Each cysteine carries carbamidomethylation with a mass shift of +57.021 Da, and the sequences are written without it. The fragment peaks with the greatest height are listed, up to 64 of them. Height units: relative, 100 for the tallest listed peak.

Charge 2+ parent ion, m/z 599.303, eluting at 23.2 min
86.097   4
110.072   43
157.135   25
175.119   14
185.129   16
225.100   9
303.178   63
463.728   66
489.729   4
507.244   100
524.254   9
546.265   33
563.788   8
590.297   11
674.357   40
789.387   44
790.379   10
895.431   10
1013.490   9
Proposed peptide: ALSHDKGADGAR
Confidence in the match: secure
Also possible: none
Modified residues: none | Molecular formula: C48H80N18O18 | Theoretical neutral mass: 1196.5898 Da | Cleavages seen: 8 of 11 | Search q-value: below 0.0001 | From protein: Oxalate/formate antiporter (PP_0288, Q88R46) | Protein positions: 501-512 | Taxon: Pseudomonas putida | Precursor neutral mass: 1196.591 Da | Residues the ladder does not order: G7-D9, G10-A11
Peaks accounted for: 507.244 (y10++), 463.728 (y9++), 303.178 (y3), 789.387 (y8), 110.072 (imm(H)), 674.357 (y7), 546.265 (y6), 157.135 (a2), 185.129 (b2), 175.119 (y1), 590.297 (precursor-H2O++), 895.431 (b9), 524.254 (b5), 1013.490 (y10), 225.100 (internal-SH), 563.788 (y11++), 86.097 (imm(L/I))

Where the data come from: The biological material was derived from Pseudomonas putida KT2440. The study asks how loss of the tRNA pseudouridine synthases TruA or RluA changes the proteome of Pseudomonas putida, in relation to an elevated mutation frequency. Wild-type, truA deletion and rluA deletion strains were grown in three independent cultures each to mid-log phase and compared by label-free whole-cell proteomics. Conditions of this sample: strain: PaW85 (KT2440 isogenic); material: whole cells; genotype: wild type; medium: M9 glucose + casamino acids; time: mid-log phase. Digestion was done with trypsin. Mass spectrometer used: LTQ Orbitrap XL.